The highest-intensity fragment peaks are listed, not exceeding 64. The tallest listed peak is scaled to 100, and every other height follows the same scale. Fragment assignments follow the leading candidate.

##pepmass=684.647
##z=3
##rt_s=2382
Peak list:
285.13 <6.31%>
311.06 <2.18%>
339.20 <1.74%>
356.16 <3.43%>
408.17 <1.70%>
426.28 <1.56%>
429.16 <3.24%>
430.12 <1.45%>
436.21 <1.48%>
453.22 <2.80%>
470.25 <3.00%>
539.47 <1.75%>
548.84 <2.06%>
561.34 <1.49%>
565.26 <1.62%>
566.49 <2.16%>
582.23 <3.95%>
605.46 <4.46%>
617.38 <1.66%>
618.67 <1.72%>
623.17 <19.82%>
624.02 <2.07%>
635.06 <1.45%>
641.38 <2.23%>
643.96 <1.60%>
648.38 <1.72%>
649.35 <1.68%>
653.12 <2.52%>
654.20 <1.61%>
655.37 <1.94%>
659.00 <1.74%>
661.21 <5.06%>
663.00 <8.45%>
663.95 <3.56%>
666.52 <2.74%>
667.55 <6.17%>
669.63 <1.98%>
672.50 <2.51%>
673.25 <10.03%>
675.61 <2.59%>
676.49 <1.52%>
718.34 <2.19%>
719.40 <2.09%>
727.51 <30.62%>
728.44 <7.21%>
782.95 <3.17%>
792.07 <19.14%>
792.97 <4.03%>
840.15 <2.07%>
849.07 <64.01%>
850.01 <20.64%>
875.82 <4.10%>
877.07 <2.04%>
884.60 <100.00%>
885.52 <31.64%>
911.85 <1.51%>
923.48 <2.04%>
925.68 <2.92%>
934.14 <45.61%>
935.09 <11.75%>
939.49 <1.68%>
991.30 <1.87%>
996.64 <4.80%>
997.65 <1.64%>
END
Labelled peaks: 285.13 b3, 356.16 b4, 453.22 b5-NH3, 470.25 b5, 548.84 y9++, 582.23 b6-NH3, 605.46 y10++, 623.17 y16+++, 663.00 y11++, 727.51 y12++, 792.07 y13++, 849.07 y14++, 884.60 y15++, 934.14 y16++
Candidate: ANVANEEDINFESSNKDR 99%
Modifications: none | Molecular formula: C83H130N26O35 | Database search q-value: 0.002 | Protein: CD00300 protein (CD00300, W0UT76) | Taxon: Clostridioides difficile | Precursor neutral mass: 2050.919 Da

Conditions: Sample origin: Clostridioides difficile 050-P50-2011. For digestion, trypsin was used. The instrument in this experiment was LTQ Orbitrap Elite; ions were fragmented by CID. The fragment scans are low resolution (about ±0.5 m/z).